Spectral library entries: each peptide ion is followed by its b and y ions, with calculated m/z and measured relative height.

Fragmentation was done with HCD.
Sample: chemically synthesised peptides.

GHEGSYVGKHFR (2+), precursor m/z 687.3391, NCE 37
	175.119,"17" = y1
	195.088,"100" = b2
	322.187,"5" = y2
	324.130,"21" = b3
	381.152,"3" = b4
	459.246,"12" = y3
	644.363,"27" = y5
	743.431,"15" = y6
	906.494,"10" = y7
	993.526,"10" = y8
	1050.548,"58" = y9
	1179.591,"51" = y10

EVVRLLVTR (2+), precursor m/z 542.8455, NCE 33
	175.119,"100" = y1
	229.118,"35" = b2
	276.167,"17" = y2
	299.190,"2" = b5^2+
	328.187,"3" = b3
	355.732,"2" = b6^2+
	375.235,"25" = y3
	379.256,"6" = y6^2+
	428.790,"9" = y7^2+
	455.790,"2" = b8^2+
	478.324,"66" = y8^2+
	484.288,"21" = b4
	488.319,"38" = y4
	597.372,"9" = b5
	601.403,"59" = y5
	710.456,"31" = b6
	757.504,"1" = y6
	809.524,"44" = b7
	910.572,"34" = b8

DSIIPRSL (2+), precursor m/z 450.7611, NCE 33
	132.102,"4" = y1
	203.066,"8" = b2
	236.648,"2" = y4^2+
	293.190,"1" = y5^2+
	316.150,"9" = b3
	375.235,"2" = y3
	472.288,"100" = y4
	585.372,"45" = y5
	698.456,"15" = y6